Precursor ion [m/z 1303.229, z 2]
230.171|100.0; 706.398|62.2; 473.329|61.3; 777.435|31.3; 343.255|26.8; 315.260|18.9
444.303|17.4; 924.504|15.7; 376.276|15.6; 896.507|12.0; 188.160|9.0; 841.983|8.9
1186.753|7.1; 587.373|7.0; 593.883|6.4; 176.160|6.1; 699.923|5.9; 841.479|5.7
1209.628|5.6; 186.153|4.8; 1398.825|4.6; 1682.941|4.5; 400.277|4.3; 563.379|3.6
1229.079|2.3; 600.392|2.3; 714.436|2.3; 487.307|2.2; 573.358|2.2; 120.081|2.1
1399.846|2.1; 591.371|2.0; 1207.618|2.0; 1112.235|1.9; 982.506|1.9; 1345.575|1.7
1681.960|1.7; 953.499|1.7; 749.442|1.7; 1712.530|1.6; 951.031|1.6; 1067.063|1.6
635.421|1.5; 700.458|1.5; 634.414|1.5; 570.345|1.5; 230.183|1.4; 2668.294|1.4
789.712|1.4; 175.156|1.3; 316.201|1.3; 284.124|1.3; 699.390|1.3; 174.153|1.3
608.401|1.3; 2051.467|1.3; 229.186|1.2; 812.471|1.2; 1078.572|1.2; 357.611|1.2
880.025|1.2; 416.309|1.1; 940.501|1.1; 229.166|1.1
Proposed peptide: [TMT6plex]-ITFDAFPGEPDK[TMT6plex]ELNPK[TMT6plex]
Probability: 99%
Mods: a TMT 6/10/11-plex tag on the N-terminus, a TMT 6/10/11-plex tag on K12 and a TMT 6/10/11-plex tag on K17 | Formula: C112[13C]12H192N23[15N]3O34 | Calculated mass: 2604.4408 Da | Explained intensity: 86% | Bonds covered: 13 of 16 | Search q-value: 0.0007 | From protein: Aminoacyl tRNA synthase complex-interacting multifunctional protein 1 (Aimp1, P31230) | Residues: 249-265 | Protein's organism: Mus musculus | Neutral mass: 2604.443 Da | Order taken from the database: P7-G8, P10-D11, K12-E13
Ion assignments:
m/z 376.276: y1
m/z 473.329: y2
m/z 587.373: y3
m/z 700.458: y4
m/z 1186.753: y6
m/z 1398.825: y8
m/z 699.923: y8²⁺
m/z 1681.960: y11
m/z 841.479: y11²⁺
m/z 343.255: b1
m/z 444.303: b2
m/z 591.371: b3
m/z 706.398: b4
m/z 777.435: b5
m/z 924.504: b6
m/z 1078.572: b8
m/z 1207.618: b9
m/z 953.499: b13²⁺
m/z 1067.063: b15²⁺
m/z 570.345: y3-NH3
m/z 812.471: y5-NH3
m/z 573.358: b3-H2O
m/z 315.260: a1
m/z 416.309: a2
m/z 563.379: a3
m/z 749.442: a5
m/z 896.507: a6
m/z 284.124: int. PGE
m/z 487.307: int. K[TMT6plex]E
m/z 600.392: int. K[TMT6plex]EL
m/z 699.390: int. EPDK[TMT6plex]
m/z 714.436: int. K[TMT6plex]ELN
m/z 120.081: imm F
m/z 230.171: whole tag
m/z 841.983: y11²⁺ M+1

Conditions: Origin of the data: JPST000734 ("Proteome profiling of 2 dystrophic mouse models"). Organism: Mus musculus. Experimental condition: strain: C57BL/6 background; material: tibialis anterior muscle; health: mixed: healthy and Duchenne muscular dystrophy models; multiplexed genotypes: wild type, mdx, mdx52 (3 mice each); fraction: IEF fraction 40. Peptides were produced with trypsin as the protease. Note that the data were acquired on Q Exactive with HCD fragmentation.